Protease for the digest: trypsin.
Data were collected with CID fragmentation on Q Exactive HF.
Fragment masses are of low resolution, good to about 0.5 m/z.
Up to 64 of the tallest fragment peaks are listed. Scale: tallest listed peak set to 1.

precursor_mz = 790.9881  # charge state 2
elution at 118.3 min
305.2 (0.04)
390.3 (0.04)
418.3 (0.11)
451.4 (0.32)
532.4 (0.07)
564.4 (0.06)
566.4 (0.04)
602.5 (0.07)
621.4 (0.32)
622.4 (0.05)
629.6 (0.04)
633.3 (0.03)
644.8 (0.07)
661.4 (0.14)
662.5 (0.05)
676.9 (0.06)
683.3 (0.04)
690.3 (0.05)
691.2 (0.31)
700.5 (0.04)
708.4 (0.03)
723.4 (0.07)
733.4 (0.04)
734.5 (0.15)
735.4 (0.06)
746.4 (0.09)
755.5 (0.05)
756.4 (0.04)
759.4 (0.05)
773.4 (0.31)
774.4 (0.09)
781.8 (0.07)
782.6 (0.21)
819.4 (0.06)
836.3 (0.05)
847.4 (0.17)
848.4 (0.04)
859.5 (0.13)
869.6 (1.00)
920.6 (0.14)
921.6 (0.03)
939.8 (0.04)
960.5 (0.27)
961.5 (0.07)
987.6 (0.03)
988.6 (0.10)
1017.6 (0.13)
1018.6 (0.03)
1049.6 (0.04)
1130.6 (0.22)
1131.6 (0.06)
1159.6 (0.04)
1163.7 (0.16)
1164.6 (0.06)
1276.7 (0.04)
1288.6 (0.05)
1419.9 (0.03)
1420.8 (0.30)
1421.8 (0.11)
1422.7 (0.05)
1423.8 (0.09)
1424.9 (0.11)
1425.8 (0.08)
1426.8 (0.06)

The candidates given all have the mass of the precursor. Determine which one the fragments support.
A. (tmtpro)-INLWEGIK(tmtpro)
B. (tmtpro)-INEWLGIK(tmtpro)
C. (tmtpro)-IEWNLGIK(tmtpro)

Option B. In terms of matched b and y ions, the counts are 10 for A, 14 for B and 12 for C.

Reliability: almost certain
Fragment annotation: y1 (451.4), y3 (621.4), b5 (960.5), b7 (1130.6), b4 (847.4), y7 (1163.7), y4 (734.5), y5 (920.6), b3 (661.4), b6 (1017.6), b1 (418.3), b5 iso1 (961.5), b2 (532.4), y4 iso1 (735.4), y2 (564.4), b7 iso1 (1131.6), y7 iso1 (1164.6), y3 iso1 (622.4), b3 iso1 (662.5), a1 (390.3), b4 iso1 (848.4), y6 (1049.6), y5 iso1 (921.6), b6 iso1 (1018.6), a3 (633.3)